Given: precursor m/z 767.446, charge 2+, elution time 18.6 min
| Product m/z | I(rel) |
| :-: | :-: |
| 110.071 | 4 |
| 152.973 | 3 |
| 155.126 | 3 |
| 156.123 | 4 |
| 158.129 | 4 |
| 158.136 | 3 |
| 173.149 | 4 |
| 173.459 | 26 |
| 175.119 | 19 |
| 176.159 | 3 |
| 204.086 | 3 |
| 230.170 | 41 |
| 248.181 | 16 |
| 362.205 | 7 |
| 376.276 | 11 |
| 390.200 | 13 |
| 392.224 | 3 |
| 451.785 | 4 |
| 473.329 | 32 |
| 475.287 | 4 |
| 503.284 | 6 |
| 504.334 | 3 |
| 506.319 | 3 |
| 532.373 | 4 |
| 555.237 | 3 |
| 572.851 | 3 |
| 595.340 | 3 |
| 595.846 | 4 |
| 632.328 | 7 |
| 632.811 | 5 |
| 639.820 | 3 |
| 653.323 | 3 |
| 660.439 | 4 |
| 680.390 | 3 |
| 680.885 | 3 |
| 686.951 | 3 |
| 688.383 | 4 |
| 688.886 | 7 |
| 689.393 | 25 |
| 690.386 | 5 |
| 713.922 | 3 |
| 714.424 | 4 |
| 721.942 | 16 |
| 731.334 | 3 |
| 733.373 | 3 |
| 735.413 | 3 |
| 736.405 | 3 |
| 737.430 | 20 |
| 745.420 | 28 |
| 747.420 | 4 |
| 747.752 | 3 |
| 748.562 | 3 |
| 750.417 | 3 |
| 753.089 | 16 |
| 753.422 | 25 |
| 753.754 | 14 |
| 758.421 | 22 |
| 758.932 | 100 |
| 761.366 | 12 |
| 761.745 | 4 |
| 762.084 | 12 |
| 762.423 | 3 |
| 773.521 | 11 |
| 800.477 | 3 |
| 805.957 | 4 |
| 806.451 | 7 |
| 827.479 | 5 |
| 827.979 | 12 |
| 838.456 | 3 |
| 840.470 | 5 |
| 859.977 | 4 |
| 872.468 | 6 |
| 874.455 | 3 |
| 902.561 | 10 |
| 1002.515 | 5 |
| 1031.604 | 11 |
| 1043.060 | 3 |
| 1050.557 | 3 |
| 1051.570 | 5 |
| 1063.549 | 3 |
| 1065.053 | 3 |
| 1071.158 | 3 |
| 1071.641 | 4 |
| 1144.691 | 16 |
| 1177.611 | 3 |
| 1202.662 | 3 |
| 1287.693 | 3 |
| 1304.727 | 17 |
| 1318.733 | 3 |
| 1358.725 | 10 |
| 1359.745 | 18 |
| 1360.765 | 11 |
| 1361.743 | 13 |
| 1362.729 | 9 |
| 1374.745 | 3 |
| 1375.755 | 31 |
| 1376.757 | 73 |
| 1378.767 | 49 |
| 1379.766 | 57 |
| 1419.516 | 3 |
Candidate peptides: {"[TMT6plex]-C[Carbamidomethyl]LEELQK[TMT6plex]R": "99%"}
Chemical formula: C60[13C]8H118N16[15N]2O19S
Theoretical neutral mass: 1532.8750 Da
Neutral mass: 1532.877 Da
Peak labels: y1 175.119; intact tag 230.170; a1 362.205; b1 390.200; y5 2+ 451.785; a2 475.287; b2 503.284; y2 532.373; y7 2+ 572.851; b3 632.328; y3 660.439; b7 2+ 680.390; a4 733.373; prec-NH3 2+ 758.932; b4 761.366; y4 773.521; b5 874.455; y5 902.561; b6 1002.515; y6 1031.604; y7 1144.691

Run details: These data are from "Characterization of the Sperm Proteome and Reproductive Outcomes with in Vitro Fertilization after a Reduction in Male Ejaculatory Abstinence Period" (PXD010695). Origin (species): Homo sapiens. Recorded for this sample: material: sperm from semen; clinical group: normal. Proteolysis: trypsin. Instrument = Orbitrap Fusion; fragmentation = HCD.